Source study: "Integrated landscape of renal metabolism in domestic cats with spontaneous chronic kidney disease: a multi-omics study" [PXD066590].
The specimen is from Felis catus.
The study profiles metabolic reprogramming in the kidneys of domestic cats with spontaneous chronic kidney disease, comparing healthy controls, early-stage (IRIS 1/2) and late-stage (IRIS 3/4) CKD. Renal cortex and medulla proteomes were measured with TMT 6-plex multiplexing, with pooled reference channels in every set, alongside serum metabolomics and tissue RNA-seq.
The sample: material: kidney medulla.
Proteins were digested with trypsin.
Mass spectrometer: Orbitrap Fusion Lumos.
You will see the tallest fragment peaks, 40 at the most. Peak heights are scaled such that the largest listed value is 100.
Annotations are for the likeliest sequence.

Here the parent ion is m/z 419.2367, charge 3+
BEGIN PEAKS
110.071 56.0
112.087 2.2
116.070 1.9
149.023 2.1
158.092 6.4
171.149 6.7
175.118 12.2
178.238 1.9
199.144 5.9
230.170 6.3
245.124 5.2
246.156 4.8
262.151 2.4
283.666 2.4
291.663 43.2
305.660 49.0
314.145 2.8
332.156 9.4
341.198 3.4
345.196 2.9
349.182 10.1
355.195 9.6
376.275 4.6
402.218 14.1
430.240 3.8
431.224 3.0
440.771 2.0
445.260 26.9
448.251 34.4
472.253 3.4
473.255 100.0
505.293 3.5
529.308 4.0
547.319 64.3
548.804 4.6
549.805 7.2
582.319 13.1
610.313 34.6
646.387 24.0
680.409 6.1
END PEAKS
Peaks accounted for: y1 = 175.118; y2 = 262.151; y3 = 349.182; y4 = 448.251; y5 = 547.319; y6 = 646.387; b1 = 345.196; b2 = 402.218; b3 = 473.255; b4 = 610.313; b4(2+) = 305.660; b5(2+) = 355.195; y1-17 = 158.092; y2-17 = 245.124; y3-17 = 332.156; y4-18 = 430.240; y4-17 = 431.224; y5-18 = 529.308; a3 = 445.260; a4 = 582.319; VV-28 internal = 171.149; VV internal = 199.144; Imm-H = 110.071; Imm-R-17 = 112.087; tag ion = 230.170
Plausible peptides:
#1 (tmt)-DGAHVVVSSR (firm)
Bonds covered: 9 of 9
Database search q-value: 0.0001